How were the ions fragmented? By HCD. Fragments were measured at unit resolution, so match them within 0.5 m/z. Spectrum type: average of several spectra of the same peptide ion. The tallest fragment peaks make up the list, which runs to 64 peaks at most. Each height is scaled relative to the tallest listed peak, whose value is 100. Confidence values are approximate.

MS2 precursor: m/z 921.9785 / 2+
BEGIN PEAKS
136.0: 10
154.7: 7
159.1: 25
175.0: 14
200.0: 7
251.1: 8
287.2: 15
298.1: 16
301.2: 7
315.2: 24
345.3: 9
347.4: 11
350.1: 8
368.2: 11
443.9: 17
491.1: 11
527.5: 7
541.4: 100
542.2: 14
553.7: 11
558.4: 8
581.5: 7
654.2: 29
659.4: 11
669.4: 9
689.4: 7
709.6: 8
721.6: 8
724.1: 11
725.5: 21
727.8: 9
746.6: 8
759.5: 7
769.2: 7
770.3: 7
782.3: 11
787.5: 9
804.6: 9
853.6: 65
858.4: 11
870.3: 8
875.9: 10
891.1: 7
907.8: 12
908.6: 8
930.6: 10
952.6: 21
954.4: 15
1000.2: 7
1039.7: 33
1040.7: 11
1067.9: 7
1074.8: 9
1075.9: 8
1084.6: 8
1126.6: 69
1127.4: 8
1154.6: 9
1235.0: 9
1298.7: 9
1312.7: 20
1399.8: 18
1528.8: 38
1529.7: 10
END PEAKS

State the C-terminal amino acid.
R, that is, arginine.

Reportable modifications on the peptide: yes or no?
No, there is none to report.

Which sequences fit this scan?
WQESWSSVQAIPVAVR, probability 99%

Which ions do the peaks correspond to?
175.0: y1
287.2: a2
298.1: b2-NH3
315.2: b2
345.3: y3
541.4: y5
542.2: y5 isotope
654.2: y6
689.4: a5
725.5: y7
787.5: b6-NH3
853.6: y8
891.1: b7
952.6: y9
1039.7: y10
1040.7: y10 isotope
1126.6: y11
1312.7: y12
1399.8: y13
1528.8: y14
1529.7: y14 isotope

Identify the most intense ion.
That peak, m/z 541.4, is y5: the last 5 residues (PVAVR), charge 1+.